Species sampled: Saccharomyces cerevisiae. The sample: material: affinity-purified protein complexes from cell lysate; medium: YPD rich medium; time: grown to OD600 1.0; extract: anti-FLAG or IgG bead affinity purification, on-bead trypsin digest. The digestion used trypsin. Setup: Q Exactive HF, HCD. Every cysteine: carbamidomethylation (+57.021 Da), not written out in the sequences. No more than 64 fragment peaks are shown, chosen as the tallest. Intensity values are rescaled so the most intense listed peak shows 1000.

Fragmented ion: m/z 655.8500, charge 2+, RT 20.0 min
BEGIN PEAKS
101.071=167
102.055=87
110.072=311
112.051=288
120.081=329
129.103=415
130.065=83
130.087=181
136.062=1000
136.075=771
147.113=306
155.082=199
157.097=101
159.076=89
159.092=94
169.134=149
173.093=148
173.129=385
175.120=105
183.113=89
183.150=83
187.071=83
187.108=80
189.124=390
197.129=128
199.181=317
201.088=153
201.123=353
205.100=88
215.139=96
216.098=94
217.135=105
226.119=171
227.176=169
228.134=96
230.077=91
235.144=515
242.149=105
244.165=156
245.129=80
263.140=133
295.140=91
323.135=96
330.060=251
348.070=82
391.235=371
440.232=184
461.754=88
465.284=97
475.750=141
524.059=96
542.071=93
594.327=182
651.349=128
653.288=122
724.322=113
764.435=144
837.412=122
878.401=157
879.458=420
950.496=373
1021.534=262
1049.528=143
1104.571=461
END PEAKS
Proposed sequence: IITHEGLDAATVA
Estimated confidence: 99%
Not ruled out: -
Chemical formula: C57H95N15O20; Precursor mass error: -1.8 ppm; Share of listed intensity explained: 28%; Cleavages seen: 9 of 12; Organism: Saccharomyces cerevisiae; Precursor neutral mass: 1309.685 Da
Fragment annotation:
102.055: imm(E)
110.072: imm(H)
189.124: y2
199.181: a2
227.176: b2
440.232: b8^2+
465.284: b4
475.750: b9^2+
594.327: b5
651.349: b6
764.435: b7
879.458: b8
950.496: b9
1021.534: b10
1104.571: b11-18